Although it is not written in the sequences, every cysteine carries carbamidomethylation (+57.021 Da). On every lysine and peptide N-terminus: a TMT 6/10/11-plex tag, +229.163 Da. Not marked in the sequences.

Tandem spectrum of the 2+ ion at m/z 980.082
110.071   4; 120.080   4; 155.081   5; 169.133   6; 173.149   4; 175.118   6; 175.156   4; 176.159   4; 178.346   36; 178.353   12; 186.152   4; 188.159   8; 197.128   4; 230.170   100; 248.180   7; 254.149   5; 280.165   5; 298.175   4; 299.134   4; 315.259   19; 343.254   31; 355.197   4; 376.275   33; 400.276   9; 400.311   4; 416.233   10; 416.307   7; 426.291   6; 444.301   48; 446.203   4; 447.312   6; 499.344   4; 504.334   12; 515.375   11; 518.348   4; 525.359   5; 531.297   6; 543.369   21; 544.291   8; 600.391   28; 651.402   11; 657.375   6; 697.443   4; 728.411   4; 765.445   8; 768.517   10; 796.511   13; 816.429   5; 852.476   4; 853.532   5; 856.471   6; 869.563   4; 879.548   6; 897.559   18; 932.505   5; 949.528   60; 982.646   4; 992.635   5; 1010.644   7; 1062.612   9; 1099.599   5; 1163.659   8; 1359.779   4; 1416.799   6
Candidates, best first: {"LTVGPVTLPSNFQK": 0.99}
Share of listed intensity explained: 76%
Species: Homo sapiens
Order not fixed by the main ion series: none
Peak assignments:
whole tag 230.170
y6 949.528
b2 444.301
y1 376.275
b1 343.254
b4 600.391
b3 543.369
a1 315.259
b7 897.559
b6 796.511
y2 504.334
y3 651.402
a3 515.375
a6 768.517
y7 1062.612
y8 1163.659
y4 765.445
a2 416.307
b8 1010.644
y11 1416.799
b7-H2O 879.548
b2-H2O 426.291
internal-PV-CO 169.133
b3-H2O 525.359
y6-NH3 932.505
internal-GP 155.081
b8-H2O 992.635
internal-VGP 254.149
internal-PVT-H2O 280.165
internal-PVT 298.175
y10 1359.779
a8 982.646
internal-PSN 299.134
b5 697.443
internal-PSNF 446.203
imm. F 120.080
y5 852.476
internal-PV 197.128
a7 869.563
internal-TVGP 355.197

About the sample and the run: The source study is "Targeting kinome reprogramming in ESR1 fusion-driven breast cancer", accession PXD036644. Species in the dataset: Homo sapiens and Mus musculus. Experimental condition: material: patient-derived xenograft tumor; clinical group: ER-positive breast cancer; fraction: 04. Digestion: trypsin. Run on LTQ Orbitrap, fragmented with HCD.